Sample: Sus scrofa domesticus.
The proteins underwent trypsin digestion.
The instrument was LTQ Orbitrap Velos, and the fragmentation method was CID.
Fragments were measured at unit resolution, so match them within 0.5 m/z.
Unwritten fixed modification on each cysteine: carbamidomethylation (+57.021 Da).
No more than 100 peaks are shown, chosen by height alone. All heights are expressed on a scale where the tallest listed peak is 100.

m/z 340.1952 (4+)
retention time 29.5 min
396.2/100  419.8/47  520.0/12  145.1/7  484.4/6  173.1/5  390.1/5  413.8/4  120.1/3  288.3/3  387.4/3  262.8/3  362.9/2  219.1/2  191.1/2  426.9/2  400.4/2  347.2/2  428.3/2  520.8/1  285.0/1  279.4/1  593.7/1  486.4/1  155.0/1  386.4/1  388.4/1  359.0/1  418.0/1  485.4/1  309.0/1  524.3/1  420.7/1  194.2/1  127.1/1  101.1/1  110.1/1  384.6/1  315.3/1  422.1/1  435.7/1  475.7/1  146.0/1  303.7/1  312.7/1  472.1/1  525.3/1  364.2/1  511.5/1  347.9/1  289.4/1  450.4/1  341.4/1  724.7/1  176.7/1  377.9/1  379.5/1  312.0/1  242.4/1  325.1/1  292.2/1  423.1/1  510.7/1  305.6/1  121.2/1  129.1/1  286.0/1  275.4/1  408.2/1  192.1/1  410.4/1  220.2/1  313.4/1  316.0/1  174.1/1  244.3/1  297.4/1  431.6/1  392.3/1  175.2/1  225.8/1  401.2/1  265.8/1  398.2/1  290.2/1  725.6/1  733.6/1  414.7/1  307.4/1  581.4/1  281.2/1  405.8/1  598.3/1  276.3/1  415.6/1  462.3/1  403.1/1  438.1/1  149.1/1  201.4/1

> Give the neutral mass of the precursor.
The m/z less the proton mass (1.00728), all multiplied by 4, is 1356.752 Da.

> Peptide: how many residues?
Residues: 12.

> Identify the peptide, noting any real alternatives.
TAFADKTVHVLR - 0.99

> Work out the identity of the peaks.
| m/z | ion |
|---|---|
| 120.1 | imm(F) |
| 173.1 | b2 |
| 262.8 | y4++ |
| 288.3 | y2 |
| 362.9 | y6++ |
| 387.4 | y3 |
| 388.4 | y3 isotope |
| 396.2 | y10+++ |
| 419.8 | y11+++ |
| 426.9 | y7++ |
| 484.4 | y8++ |
| 520.0 | y9++ |

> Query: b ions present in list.
b2.

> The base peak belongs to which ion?
Ion: y10+++. m/z: 396.2. Corresponds to the last 10 residues (FADKTVHVLR), charge 3+.